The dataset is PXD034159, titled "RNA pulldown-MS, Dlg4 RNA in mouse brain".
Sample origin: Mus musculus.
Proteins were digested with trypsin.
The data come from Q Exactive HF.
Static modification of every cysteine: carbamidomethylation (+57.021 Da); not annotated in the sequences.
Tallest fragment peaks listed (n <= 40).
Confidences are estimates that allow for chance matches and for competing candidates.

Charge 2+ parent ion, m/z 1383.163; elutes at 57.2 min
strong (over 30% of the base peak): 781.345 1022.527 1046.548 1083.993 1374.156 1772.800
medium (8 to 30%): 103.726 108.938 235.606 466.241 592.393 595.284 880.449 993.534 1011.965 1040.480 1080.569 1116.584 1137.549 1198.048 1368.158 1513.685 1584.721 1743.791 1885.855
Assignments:
ion	m/z
y4	466.241
y5 +E	595.284
y7 +GE	781.345
y9 +LK	1022.527
y10 +D	1137.549
y14	1513.685
y15 +A	1584.721
y17 +ST	1772.800
y18 +L	1885.855
y19^2 +H	1011.965
y20^2 +G	1040.480
y21^2 +S	1083.993
y23^2 +LD	1198.048
b9	880.449
b10 +L	993.534
b11 +S	1080.569
b18	1743.791
p-H2O^2	1374.156
Suggested sequence: GSIILDSGHLSTASSSDDLKGEEGSFR [0.99]
Modified residues: none
Share of listed intensity explained: 84%
Cleavages seen: 14 of 26
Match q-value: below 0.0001
Taxon: Mus musculus
Precursor neutral mass: 2764.311 Da